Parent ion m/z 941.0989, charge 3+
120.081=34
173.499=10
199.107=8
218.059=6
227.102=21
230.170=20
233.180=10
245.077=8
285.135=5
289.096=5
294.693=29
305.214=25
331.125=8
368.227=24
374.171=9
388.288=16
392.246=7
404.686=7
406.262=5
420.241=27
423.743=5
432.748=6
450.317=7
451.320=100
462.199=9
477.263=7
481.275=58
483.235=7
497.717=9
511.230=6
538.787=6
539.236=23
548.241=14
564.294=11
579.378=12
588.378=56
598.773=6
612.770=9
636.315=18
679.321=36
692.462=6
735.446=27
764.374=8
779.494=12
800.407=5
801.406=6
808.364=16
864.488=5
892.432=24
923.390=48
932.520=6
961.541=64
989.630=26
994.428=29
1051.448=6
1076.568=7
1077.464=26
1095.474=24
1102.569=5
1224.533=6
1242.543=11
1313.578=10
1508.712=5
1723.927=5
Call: (+304.21)-DGSDEDATFAGC(+57.02)SQDPEFHK(+304.21)
ID confidence: confident, 99%
Error: -1.6 ppm
Explained intensity: 73%
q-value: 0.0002
Protein: Sortilin-related receptor (Sorl1, P0DSP1)
Protein positions: 1304-1323
Observed mass: 2820.275 Da
Ion assignments:
120.081=34 = immonium F
173.499=10 = ?
199.107=8 = PE-CO internal
218.059=6 = GC(+57.02) internal
227.102=21 = PE internal
230.170=20 = ?
233.180=10 = ?
245.077=8 = DE internal
285.135=5 = FH internal
289.096=5 = AGC(+57.02) internal
294.693=29 = y2^2
305.214=25 = intact tag
331.125=8 = SQD internal
368.227=24 = y3^2
374.171=9 = PEF internal
388.288=16 = ?
392.246=7 = a1
404.686=7 = ?
406.262=5 = ?
420.241=27 = b1
423.743=5 = y4-H2O^2
432.748=6 = y4^2
450.317=7 = ?
451.320=100 = y1
462.199=9 = ?
477.263=7 = b2
481.275=58 = y5^2
483.235=7 = ?
497.717=9 = ?
511.230=6 = PEFH internal
538.787=6 = y6^2
539.236=23 = ?
548.241=14 = ?
564.294=11 = b3
579.378=12 = ?
588.378=56 = y2
598.773=6 = ?
612.770=9 = ?
636.315=18 = ?
679.321=36 = b4
692.462=6 = ?
735.446=27 = y3
764.374=8 = ?
779.494=12 = ?
800.407=5 = ?
801.406=6 = ?
808.364=16 = b5
864.488=5 = y4
892.432=24 = ?
923.390=48 = b6
932.520=6 = ?
961.541=64 = y5
989.630=26 = ?
994.428=29 = b7
1051.448=6 = ?
1076.568=7 = y6
1077.464=26 = b8-H2O
1095.474=24 = b8
1102.569=5 = ?
1224.533=6 = b9-H2O
1242.543=11 = b9
1313.578=10 = b10
1508.712=5 = y10
1723.927=5 = ?
Probable second peptide in the scan: (+304.21)-SEDQQPLSLQK(+304.21) [z=2] - y2 (579.378); b3 (636.315); y3 (692.462); b4 (764.374); y4 (779.494); b5 (892.432); y6 (989.630); b7 (1102.569)

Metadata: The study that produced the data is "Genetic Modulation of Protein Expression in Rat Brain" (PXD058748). Biological source: Rattus norvegicus. Sample conditions: material: whole brain. Protein cleavage by trypsin. Run on Orbitrap Fusion, fragmented with HCD.